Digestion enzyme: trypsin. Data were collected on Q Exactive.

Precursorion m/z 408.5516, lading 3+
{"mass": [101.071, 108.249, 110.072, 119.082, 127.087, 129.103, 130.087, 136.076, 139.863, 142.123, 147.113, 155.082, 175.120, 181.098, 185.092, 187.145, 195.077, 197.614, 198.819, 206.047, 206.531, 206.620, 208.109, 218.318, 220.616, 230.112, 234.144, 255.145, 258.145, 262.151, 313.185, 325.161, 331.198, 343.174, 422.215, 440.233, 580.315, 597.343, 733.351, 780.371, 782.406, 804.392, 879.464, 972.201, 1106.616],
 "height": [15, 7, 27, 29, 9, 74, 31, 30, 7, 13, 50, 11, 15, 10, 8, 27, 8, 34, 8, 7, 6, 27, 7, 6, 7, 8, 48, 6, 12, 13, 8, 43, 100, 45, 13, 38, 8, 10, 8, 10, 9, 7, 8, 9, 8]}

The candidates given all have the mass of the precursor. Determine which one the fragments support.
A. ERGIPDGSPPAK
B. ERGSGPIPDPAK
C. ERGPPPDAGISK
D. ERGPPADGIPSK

Candidate D. Totals of matched b and y ions: 2 for A, 2 for B, 5 for C and 7 for D.

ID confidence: confident
Annotation:
- y_1+, 147.113
- y_2+, 234.144
- y_3+, 331.198
- b_3+, 343.174
- b_4+, 440.233
- b_4++, 220.616
- b_8+, 780.371
- y_1-H2O+, 129.103
- y_1-NH3+, 130.087
- y_3-H2O+, 313.185
- b_3-H2O+, 325.161
- b_4-H2O+, 422.215
- internal-GP-CO, 127.087
- internal-GP, 155.082
- internal-PS, 185.092